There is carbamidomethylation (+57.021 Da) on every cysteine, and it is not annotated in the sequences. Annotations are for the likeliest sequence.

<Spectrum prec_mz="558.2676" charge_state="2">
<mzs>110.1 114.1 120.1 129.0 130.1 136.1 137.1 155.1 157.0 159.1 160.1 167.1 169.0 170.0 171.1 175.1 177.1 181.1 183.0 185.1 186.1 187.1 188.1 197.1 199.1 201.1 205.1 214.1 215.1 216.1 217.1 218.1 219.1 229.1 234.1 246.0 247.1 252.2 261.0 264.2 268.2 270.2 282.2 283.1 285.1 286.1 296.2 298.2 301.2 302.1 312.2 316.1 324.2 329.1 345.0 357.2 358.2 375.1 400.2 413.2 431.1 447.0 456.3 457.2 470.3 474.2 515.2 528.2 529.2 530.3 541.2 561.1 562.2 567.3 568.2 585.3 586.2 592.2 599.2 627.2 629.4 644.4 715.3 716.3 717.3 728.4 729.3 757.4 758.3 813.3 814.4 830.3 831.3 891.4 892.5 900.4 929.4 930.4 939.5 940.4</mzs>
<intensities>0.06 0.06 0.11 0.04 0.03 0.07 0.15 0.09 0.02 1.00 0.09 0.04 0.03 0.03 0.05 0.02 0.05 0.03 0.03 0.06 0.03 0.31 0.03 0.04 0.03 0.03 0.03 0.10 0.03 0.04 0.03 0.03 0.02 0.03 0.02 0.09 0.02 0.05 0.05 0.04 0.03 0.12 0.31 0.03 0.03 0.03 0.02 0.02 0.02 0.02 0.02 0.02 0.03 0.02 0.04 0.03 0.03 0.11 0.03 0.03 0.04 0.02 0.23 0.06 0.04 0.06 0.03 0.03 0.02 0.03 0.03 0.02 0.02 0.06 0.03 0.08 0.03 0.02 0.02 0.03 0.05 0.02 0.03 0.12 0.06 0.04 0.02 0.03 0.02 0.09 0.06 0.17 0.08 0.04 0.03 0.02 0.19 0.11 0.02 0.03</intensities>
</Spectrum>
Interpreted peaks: y1-18 = 137.1 | y1 = 155.1 | b2-18 = 169.0 | b2 = 187.1 | b3-18 = 268.2 | y2 = 270.2 | b4 = 400.2 | y3 = 456.3 | y3 isotope = 457.2 | y4 = 585.3 | y4 isotope = 586.2 | y5 = 716.3 | y5 isotope = 717.3 | y6-17 = 813.3 | y6-17 isotope = 814.4 | y6 = 830.3 | y6 isotope = 831.3 | y7 = 929.4 | y7 isotope = 930.4
Match: SVVNMEWDK(+8.01), probability 99%
Mods: a heavy SILAC label on K9
Chemical formula: C42[13C]6H74N10[15N]2O16S
Calculated monoisotopic mass: 1114.5208 Da
Cleavages seen: 7 of 8
Taxon: Homo sapiens
Neutral mass: 1114.521 Da

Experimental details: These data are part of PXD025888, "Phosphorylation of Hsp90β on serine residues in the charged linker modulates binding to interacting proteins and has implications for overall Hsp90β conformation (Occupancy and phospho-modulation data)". Sampled organism(s): Homo sapiens. Spectrometer: Orbitrap Fusion. Fragment m/z values are accurate only to about 0.5.